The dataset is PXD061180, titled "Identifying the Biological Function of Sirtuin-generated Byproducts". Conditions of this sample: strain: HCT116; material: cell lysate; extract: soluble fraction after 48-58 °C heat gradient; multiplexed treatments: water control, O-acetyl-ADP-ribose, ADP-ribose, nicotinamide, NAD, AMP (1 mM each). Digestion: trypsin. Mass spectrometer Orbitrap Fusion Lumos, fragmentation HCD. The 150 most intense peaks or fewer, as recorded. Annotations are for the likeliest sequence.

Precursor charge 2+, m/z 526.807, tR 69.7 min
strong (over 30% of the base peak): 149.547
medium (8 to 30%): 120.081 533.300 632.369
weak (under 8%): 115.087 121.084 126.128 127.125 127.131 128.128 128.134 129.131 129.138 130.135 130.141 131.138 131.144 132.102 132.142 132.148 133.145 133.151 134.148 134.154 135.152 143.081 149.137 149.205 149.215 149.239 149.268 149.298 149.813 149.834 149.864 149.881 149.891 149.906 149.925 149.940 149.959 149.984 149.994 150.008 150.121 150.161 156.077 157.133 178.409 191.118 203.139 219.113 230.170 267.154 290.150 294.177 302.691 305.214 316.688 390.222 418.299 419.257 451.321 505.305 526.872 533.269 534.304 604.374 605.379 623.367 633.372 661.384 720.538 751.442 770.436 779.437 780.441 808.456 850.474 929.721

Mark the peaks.
* 203.139 = y2 +AL
* 419.257 = b2 +[+304.2071]-GG
* 533.300 = b3 +N
* 632.369 = b4 +V
* 779.437 = b5 +F
* 850.474 = b6 +A
* 505.305 = a3
* 604.374 = a4
* 751.442 = a5
* 290.150 = internal FAA
* 120.081 = imm F
* 305.214 = cleaved tag
* 126.128 = reporter ion
* 127.125 = reporter ion
* 127.131 = reporter ion
* 128.128 = reporter ion
* 128.134 = reporter ion
* 129.131 = reporter ion
* 129.138 = reporter ion
* 130.135 = reporter ion
* 130.141 = reporter ion
* 131.138 = reporter ion
* 131.144 = reporter ion
* 132.142 = reporter ion
* 132.148 = reporter ion
* 133.145 = reporter ion
* 133.151 = reporter ion
* 134.148 = reporter ion
* 134.154 = reporter ion
* 135.152 = reporter ion
* 121.084 = imm F 13C
* 534.304 = b3 13C
* 605.379 = a4 13C
* 633.372 = b4 13C
* 780.441 = b5 13C

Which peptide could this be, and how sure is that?
[+304.2071]-GGNVFAAL
Confidence: 99%

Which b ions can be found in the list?
b2, b3, b4, b5 and b6.

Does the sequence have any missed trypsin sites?
No missed cleavages.